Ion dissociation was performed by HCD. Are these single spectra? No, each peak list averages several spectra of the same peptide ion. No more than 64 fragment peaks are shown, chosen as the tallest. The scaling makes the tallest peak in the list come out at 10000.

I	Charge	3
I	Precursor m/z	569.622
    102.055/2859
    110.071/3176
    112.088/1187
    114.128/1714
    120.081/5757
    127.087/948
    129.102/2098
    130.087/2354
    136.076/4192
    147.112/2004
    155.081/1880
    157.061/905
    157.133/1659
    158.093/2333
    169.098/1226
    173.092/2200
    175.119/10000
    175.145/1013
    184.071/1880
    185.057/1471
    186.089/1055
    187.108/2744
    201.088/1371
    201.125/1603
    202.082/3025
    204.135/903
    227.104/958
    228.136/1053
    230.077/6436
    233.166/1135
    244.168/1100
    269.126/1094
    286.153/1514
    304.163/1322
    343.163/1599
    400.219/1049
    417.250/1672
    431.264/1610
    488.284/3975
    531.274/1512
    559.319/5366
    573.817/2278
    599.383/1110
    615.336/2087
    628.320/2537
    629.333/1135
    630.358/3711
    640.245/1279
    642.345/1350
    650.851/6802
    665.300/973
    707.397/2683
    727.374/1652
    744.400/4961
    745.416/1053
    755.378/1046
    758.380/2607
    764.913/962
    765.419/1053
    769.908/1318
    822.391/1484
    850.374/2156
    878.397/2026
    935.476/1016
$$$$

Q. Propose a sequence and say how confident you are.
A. NDIAM(+15.99)GPLINAAALER, carrying a sodium ion in place of a proton (+21.982 Da) at an undetermined site
Probability correct: 0.98

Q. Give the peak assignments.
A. 175.119 y1; 304.163 y2; 417.250 y3; 488.284 y4; 559.319 y5; 630.358 y6; 744.400 y7; 640.245 b6; 850.374 b8; 158.093 y1-NH3; 286.153 y2-H2O; 400.219 y3-NH3; 727.374 y7-NH3; 822.391 a8; 102.055 E immonium; 112.088 R-NH3 immonium